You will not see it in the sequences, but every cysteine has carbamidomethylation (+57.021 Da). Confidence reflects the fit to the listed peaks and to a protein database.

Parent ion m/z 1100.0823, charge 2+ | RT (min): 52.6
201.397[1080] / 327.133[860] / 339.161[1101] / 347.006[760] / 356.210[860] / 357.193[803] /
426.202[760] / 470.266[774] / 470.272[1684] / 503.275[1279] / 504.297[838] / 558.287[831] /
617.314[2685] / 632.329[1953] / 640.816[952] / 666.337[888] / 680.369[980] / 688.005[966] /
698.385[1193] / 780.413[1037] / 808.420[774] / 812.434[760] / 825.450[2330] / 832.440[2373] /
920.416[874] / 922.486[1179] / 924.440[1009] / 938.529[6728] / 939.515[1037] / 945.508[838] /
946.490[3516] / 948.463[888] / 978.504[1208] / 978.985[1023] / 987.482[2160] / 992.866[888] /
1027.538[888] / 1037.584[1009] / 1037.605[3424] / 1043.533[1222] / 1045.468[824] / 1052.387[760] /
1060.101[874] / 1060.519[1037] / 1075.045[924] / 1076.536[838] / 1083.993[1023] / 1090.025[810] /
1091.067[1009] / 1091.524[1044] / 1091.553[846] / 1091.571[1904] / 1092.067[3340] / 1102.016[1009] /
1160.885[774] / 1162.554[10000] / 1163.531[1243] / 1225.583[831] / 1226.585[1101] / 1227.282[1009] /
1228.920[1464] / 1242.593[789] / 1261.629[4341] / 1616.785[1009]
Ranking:
* IIENINQIVSENSLEENIK | very high
PTMs: none
Monoisotopic mass: 2198.1430 Da
Mass error: +3.2 ppm
Matched intensity: 51%
Protein: Uncharacterized protein (NEF87_004556, A0ABY6I0C3)
Peak annotations:
470.266  b4
503.275  y4
632.329  y5
680.369  b6-NH3
808.420  b7-NH3
825.450  b7
832.440  y7
922.486  y16++
938.529  b8
946.490  y8
1037.605  b9
1043.533  y18++
1091.067  precursor-H2O++
1091.571  precursor-NH3++
1092.067  precursor-NH3++ isotope
1162.554  y10
1261.629  y11
1616.785  y14

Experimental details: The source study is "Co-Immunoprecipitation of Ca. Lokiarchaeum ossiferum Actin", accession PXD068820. Derived from Candidatus Lokiarchaeum ossiferum. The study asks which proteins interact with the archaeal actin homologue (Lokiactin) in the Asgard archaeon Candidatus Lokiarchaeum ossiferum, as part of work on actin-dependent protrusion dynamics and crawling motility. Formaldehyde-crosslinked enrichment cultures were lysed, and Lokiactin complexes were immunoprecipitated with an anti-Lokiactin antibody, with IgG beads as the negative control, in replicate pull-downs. Experimental condition: material: formaldehyde-crosslinked cell lysate; treatment: anti-Lokiactin antibody pull-down; extract: immunoprecipitation, on-bead digest. Digestion of the proteins employed trypsin. Instrument = timsTOF HT.